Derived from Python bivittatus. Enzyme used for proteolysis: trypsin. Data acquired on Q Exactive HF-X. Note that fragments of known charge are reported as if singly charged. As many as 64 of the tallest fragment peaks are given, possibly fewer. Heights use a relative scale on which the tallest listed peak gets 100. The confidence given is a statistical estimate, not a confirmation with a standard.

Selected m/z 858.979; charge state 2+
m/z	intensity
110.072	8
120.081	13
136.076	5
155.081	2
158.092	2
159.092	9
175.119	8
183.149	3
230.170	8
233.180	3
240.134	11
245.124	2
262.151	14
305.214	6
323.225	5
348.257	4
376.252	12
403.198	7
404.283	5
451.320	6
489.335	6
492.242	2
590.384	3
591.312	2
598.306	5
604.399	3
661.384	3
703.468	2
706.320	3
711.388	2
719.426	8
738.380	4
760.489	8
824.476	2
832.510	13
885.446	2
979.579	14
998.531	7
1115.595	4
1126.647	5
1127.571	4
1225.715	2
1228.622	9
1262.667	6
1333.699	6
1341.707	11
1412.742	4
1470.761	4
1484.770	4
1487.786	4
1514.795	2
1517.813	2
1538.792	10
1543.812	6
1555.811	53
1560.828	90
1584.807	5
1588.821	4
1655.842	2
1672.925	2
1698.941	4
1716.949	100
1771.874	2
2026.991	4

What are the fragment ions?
{"175.12": "y1", "262.15": "y2", "492.24": "y4", "591.31": "y5", "738.38": "y6", "885.45": "y7", "998.53": "y8", "1127.57": "y9", "1228.62": "y10", "1341.71": "y11", "376.25": "b1", "489.34": "b2", "590.38": "b3", "719.43": "b4", "832.51": "b5", "979.58": "b6", "1126.65": "b7", "1225.72": "b8", "158.09": "y1-NH3", "245.12": "y2-NH3", "348.26": "a1", "1716.95": "precursor", "120.08": "F immonium", "305.21": "cleaved tag"}

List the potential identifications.
[TMTpro]-ALTELFFVTESR (confidence 0.99)

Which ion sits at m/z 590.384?
It is b3 at m/z 590.384: the first 3 residues (ALT), charge 1+.

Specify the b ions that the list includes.
b1, b2, b3, b4, b5, b6, b7 and b8.

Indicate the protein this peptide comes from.
Zinc finger ZZ-type and EF-hand domain-containing protein 1 (ZZEF1, A0A9F2PMP2), residues 2851 to 2862.